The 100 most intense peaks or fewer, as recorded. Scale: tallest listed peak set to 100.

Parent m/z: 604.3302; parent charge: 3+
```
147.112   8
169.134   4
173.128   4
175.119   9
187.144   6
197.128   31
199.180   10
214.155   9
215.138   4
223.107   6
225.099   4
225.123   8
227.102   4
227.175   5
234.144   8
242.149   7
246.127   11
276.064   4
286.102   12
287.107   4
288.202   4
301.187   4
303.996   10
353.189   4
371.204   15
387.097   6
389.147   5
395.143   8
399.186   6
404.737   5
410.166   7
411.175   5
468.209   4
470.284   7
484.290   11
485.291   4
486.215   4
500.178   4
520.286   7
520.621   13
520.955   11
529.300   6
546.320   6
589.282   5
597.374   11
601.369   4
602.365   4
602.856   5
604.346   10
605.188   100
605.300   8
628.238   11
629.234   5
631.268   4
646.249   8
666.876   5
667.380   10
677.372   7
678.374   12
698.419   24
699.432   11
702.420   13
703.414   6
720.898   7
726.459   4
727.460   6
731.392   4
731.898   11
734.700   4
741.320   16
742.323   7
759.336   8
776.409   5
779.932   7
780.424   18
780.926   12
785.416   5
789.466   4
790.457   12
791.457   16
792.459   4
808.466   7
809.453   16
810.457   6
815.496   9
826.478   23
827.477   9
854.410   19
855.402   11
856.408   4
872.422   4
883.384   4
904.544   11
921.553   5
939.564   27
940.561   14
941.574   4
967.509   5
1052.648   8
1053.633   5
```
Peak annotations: y1 at 147.112; int(TL-CO) at 187.144; int(TL-H2O) at 197.128; int(LL-CO) at 199.180; a2 at 214.155; int(TL) at 215.138; int(HS) at 225.099; b2-NH3 at 225.123; int(LL) at 227.175; y2 at 234.144; b2 at 242.149; int(DC[+57.0215]) at 276.064; y3-H2O at 353.189; y3 at 371.204; int(DC[+57.0215]L) at 389.147; y7-H2O^2+ at 404.737; b4-H2O at 468.209; y8^2+ at 470.284; y4 at 484.290; y4 M+1 at 485.291; b4 at 486.215; y5 at 597.374; b5-H2O at 628.238; b5 at 646.249; y6 at 698.419; y12^2+ at 720.898; b6-H2O at 741.320; b6-H2O M+1 at 742.323; b6 at 759.336; y13-H2O^2+ at 776.409; b13-H2O^2+ at 780.424; b13-H2O^2+ M+1 at 780.926; y13^2+ at 785.416; y7-H2O at 808.466; y7-NH3 at 809.453; y7-NH3 M+1 at 810.457; y7 at 826.478; y7 M+1 at 827.477; b7-H2O at 854.410; b7-NH3 at 855.402; b7-NH3 M+1 at 856.408; b7 at 872.422; y8-H2O at 921.553; y8 at 939.564; y8 M+1 at 940.561; y9 at 1052.648
Top hit: QLEDC[+57.0215]LLLQTLLHSK (0.99)
Mods: carbamidomethylation on C5
Explained intensity: 49%
Backbone bonds with an ion: 13 of 14
Source protein: RAB3 GTPase activating non-catalytic protein subunit 2 (RAB3GAP2, A0AAA9T768)

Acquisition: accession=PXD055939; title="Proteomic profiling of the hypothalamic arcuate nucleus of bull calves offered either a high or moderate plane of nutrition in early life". organism=Bos taurus. Sample conditions: material: hypothalamic arcuate nucleus. Peptides were produced with trypsin as the protease. Tandem mass spectra were obtained on Q Exactive HF by means of HCD fragmentation.